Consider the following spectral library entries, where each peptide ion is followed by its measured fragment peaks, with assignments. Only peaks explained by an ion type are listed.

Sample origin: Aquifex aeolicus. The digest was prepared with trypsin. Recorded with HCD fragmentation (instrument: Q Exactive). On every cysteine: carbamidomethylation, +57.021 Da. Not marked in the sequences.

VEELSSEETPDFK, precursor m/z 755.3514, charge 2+
(201.123 63) a2
(213.087 5) int. PD
(215.139 12) int. EL-CO
(217.082 2) int. SE
(225.123 3) int. EL-H2O
(229.118 100) b2
(231.098 2) int. ET
(241.083 4) int. EE-H2O
(243.134 6) int. EL
(259.092 16) int. EE
(276.172 2) y2-H2O
(294.181 30) y2
(330.166 6) a3
(340.150 3) b3-H2O
(354.168 3) int. EEL-H2O
(358.161 69) b3
(360.154 5) int. PDF
(372.177 8) int. EEL
(409.210 2) y3
(433.155 3) int. SSEE
(443.252 3) a4
(447.172 3) int. SEET
(459.211 2) int. EELS
(471.244 10) b4
(488.252 4) y4-H2O
(506.261 65) y4
(540.261 3) b5-H2O
(558.276 3) b5
(589.300 2) y5-H2O
(607.310 21) y5
(718.344 4) y6-H2O
(736.353 17) y6
(865.391 20) y7
(903.388 2) b8
(934.420 5) y8-H2O
(952.426 48) y8
(1021.442 10) y9-H2O
(1039.457 95) y9
(1134.538 4) y10-H2O
(1152.543 37) y10
(1263.573 10) y11-H2O
(1264.551 5) y11-NH3
(1281.584 38) y11
(1392.621 2) y12-H2O
(1410.626 7) y12
Assignment confidence: 0.99

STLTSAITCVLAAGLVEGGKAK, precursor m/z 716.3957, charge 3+
(161.092 27) a2
(171.076 31) b2-H2O
(187.144 21) int. TL-CO
(189.087 45) b2
(215.139 27) int. TL
(262.086 10) int. TC
(284.160 65) b3-H2O
(302.170 11) b3
(361.154 12) int. TCV
(373.209 16) int. LTSA
(385.207 13) b4-H2O
(403.218 15) b4
(460.292 24) y5
(474.239 10) int. ITCV
(589.331 27) y6
(686.882 12) y14 2+
(688.399 30) y7
(737.407 44) y15 2+
(793.950 24) y16 2+
(794.455 27) y16 2+ M+1
(801.483 13) y8
(829.472 27) y17 2+
(858.506 84) y9
(864.473 11) y18-NH3 2+
(872.983 41) y18 2+
(923.508 54) y19 2+
(929.540 72) y10
(980.053 13) y20 2+
(980.554 18) y20 2+ M+1
(1000.579 100) y11
(1113.664 80) y12
(1212.733 22) y13
(1372.763 22) y14
(1473.806 37) y15
Assignment confidence: 0.99

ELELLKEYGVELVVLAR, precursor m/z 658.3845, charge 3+
(157.134 14) int. LA-CO
(175.119 20) y1
(185.128 9) int. LA
(185.165 9) int. LV-CO
(201.124 5) int. VE-CO
(213.159 9) int. LV
(215.139 61) a2
(225.124 12) b2-H2O
(229.118 7) int. VE
(242.187 8) int. LK
(243.134 33) b2
(244.140 4) b2 M+1
(246.156 15) y2
(342.209 5) y3-NH3
(354.165 13) b3-H2O
(359.240 44) y3
(372.176 16) b3
(441.278 5) y4-NH3
(449.201 5) int. EYGV
(458.308 100) y4
(467.249 17) b4-H2O
(478.231 10) int. KEYG
(485.261 8) b4
(557.377 90) y5
(580.330 9) b5-H2O
(598.343 7) b5
(670.460 57) y6
(688.401 9) y12 2+
(799.504 50) y7
(837.470 10) b7-H2O
(856.992 5) y15-H2O 2+
(866.005 7) y15 2+
(866.504 10) y15 2+ M+1
(955.593 12) y9
(1057.557 13) b9-H2O
(1075.573 16) b9
(1118.654 15) y10
(1156.627 4) b10-H2O
(1174.633 6) b10
(1247.707 16) y11
(1285.676 8) b11-H2O
(1303.674 13) b11
Assignment confidence: 0.99

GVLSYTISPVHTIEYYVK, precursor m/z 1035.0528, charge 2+
(157.097 17) b2
(201.123 15) int. LS
(246.180 16) y2
(270.181 29) b3
(339.201 24) b4-H2O
(357.214 22) b4
(409.245 14) y3
(421.216 7) int. SPVH
(465.237 8) int. LSYT
(502.264 12) b5-H2O
(572.309 15) y4
(603.314 18) b6-H2O
(621.325 15) b6
(624.836 9) y10 2+
(668.350 7) y11 2+
(668.854 7) y11 2+ M+1
(677.361 9) int. PVHTIE
(701.350 15) y5
(716.397 13) b7-H2O
(775.421 9) y13 2+
(814.435 13) y6
(821.435 7) b8
(856.946 8) y14 2+
(857.445 12) y14 2+ M+1
(900.465 16) y15 2+
(915.486 16) y7
(957.008 8) y16 2+
(1052.540 21) y8
(1154.612 6) b11
(1248.665 85) y10
(1317.677 6) y11-H2O
(1335.693 100) y11
(1448.781 40) y12
(1497.801 11) b14
(1498.793 13) b14 M+1
(1549.818 42) y13
(1660.871 11) b15
(1712.877 19) y14
(1799.908 17) y15
(1823.917 8) b16
Assignment confidence: 0.99

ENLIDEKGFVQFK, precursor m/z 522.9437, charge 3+
(226.082 30) b2-H2O
(244.093 27) b2
(294.181 38) y2
(339.166 35) b3-H2O
(357.179 9) b3
(405.216 9) y3-NH3
(422.240 18) y3
(427.250 25) y7 2+
(482.764 32) y8-H2O 2+
(491.771 29) y8 2+
(521.310 25) y4
(549.284 100) y9 2+
(605.827 39) y10 2+
(662.365 12) y11 2+
(662.872 13) y11 2+ M+1
(668.378 14) y5
(725.398 80) y6
(853.496 18) y7
(1097.561 20) y9
Assignment confidence: 0.99

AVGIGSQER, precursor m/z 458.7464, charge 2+
(157.096 3) int. VG
(158.092 5) y1-NH3
(171.113 25) b2
(175.119 26) y1
(228.134 20) b3
(258.110 2) int. QE
(304.161 2) y2
(519.250 7) y4
(558.266 4) y5-H2O
(576.273 66) y5
(689.357 10) y6
(729.349 3) y7-NH3
(746.378 100) y7
Assignment confidence: 0.99